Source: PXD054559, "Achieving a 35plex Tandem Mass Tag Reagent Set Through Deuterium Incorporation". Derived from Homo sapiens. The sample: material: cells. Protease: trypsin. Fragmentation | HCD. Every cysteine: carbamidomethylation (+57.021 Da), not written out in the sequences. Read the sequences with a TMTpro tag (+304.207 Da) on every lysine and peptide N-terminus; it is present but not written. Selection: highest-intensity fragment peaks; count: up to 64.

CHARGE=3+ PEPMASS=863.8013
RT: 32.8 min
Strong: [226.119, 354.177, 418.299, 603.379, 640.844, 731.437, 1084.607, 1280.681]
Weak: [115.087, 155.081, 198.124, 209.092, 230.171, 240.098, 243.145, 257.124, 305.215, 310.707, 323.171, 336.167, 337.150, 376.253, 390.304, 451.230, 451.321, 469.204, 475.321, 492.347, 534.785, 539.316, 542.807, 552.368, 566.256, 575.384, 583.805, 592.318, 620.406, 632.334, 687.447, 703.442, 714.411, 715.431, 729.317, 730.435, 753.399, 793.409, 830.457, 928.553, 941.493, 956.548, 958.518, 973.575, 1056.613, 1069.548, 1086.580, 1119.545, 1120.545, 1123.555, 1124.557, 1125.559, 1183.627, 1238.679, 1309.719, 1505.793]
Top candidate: IGQQPQQPGAPPQQDYTK
Conf.: 99%
Modifications: only the fixed ones
Calculated mass: 2588.3844 Da
Mass error: -0.9 ppm
Explained intensity: 84%
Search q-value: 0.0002
Organism: Homo sapiens
Stretches of unproven order: P5-Q6, P8-G9
Marked peaks: 451.32 is y1 +K, 552.37 is y2 +T, 715.43 is y3 +Y, 830.46 is y4 +D, 958.52 is y5 +Q, 1086.58 is y6 +Q, 1183.63 is y7 +P, 592.32 is y7²⁺, 1280.68 is y8 +P, 640.84 is y8²⁺, 1505.79 is y11 +PGA, 753.40 is y11²⁺, 418.30 is b1 +I, 475.32 is b2 +G, 603.38 is b3 +Q, 731.44 is b4 +Q, 956.55 is b6 +PQ, 1084.61 is b7 +Q, 1238.68 is b9 +PG, 1309.72 is b10 +A, 941.49 is y5-NH3, 1069.55 is y6-NH3, 534.79 is y6-H2O²⁺, 583.81 is y7-NH3²⁺, 632.33 is y8-NH3²⁺, 714.41 is b4-NH3, 390.30 is a1, 575.38 is a3, 703.44 is a4, 928.55 is a6, 1056.61 is a7, 155.08 is internal PG, 198.12 is internal QP-CO, 226.12 is internal QP, 257.12 is internal QQ, 323.17 is internal PPQ, 354.18 is internal QQP, 451.23 is internal PQQP, 469.20 is internal PQQD, 566.26 is internal PPQQD, 729.32 is internal PPQQDY, 305.22 is tag ion